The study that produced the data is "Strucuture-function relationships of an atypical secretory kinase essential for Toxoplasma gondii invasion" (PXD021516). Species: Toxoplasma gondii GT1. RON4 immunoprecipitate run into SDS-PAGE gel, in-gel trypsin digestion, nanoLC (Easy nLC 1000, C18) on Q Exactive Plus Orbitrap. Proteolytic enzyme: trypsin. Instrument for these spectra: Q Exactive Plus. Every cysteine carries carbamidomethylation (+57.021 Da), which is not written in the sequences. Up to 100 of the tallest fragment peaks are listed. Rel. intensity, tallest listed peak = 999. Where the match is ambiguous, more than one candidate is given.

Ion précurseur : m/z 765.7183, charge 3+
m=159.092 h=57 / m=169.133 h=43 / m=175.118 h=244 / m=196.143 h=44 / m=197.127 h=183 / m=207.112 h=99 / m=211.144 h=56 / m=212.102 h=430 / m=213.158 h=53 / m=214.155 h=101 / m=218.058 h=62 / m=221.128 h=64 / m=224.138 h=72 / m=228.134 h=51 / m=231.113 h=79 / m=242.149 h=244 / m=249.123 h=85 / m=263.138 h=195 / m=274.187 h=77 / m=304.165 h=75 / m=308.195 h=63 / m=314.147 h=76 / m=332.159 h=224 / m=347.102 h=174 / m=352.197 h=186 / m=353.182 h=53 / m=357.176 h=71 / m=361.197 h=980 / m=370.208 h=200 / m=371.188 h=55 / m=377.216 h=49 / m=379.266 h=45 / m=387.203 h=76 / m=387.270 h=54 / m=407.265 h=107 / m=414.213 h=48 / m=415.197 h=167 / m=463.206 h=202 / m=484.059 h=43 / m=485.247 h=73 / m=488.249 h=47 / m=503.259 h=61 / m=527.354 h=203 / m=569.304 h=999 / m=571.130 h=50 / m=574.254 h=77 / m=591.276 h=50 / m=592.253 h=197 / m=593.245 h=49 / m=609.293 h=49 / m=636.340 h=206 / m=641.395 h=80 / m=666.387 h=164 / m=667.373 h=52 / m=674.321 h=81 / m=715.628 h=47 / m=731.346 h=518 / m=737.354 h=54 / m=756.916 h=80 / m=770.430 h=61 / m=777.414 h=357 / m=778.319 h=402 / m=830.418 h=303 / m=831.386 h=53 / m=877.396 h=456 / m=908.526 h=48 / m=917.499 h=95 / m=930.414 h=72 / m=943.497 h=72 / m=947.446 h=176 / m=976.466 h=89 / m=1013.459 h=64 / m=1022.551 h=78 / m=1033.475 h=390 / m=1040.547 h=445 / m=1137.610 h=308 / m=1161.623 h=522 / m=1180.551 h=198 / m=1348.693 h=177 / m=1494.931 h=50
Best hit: YAENLEQVPNPPLVGPTDWR [secure, 99%]
Mods: none
Elemental formula: C104H155N27O32
Calculated mass: 2294.1331 Da
Precursor mass error: -0.0 ppm
Explained intensity: 39%
Cleavages seen: 10 of 19
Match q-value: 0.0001
Protein match: ubiquitinyl hydrolase 1 (TGGT1_213870, S7UPJ5)
Protein positions: 294-313
Measured neutral mass: 2294.133 Da
Order not shown by the fragments: Y1-L5, E6-V8, P9-N10, P16-D18
Peak identities: 159.092 immonium W, 175.118 y1, 207.112 a2, 308.195 int. PPL, 353.182 int. LEQ-H2O, 357.176 int. ENL, 361.197 y2, 371.188 int. LEQ, 407.265 int. PPLV, 569.304 y10²⁺, 574.254 b5-NH3, 591.276 b5, 674.321 y5, 731.346 y6, 830.418 y7, 930.414 b8-NH3, 943.497 y8, 947.446 b8, 1040.547 y9, 1137.610 y10, 1348.693 y12